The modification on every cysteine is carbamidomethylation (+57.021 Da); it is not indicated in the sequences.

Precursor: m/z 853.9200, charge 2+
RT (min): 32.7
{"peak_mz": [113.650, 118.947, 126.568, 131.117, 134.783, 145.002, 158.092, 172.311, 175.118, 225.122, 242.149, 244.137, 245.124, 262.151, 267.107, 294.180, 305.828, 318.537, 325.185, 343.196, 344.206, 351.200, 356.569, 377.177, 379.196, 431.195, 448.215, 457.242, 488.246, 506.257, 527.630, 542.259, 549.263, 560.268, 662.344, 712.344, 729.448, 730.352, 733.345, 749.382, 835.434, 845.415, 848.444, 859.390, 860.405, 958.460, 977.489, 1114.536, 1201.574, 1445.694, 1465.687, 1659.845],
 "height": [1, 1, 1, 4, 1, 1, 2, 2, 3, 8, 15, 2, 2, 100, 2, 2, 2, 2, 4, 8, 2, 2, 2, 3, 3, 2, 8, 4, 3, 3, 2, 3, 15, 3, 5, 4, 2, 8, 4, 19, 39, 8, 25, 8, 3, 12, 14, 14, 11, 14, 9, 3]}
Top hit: LQTYSHEVSLTADSR, probability 99%
Formula: C72H115N21O27
Matched intensity: 80%
Bond coverage: 13 of 14
Order taken from the database: L1-Q2
Interpreted peaks:
158.092: y1-NH3
175.118: y1
225.122: b2-NH3
242.149: b2
244.137: y2-H2O
245.124: y2-NH3
262.151: y2
267.107: internal-HE
325.185: b3-H2O
343.196: b3
377.177: y3
431.195: y4-NH3
448.215: y4
488.246: b4-H2O
506.257: b4
549.263: y5
662.344: y6
712.344: b6-H2O
730.352: b6
733.345: y13(2+)
749.382: y7
845.415: prec-NH3(2+)
848.444: y8
859.390: b7
958.460: b8
977.489: y9
1114.536: y10
1201.574: y11
1445.694: b13
1465.687: y13

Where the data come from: Sample source (organism): Homo sapiens. Ion dissociation was performed by HCD.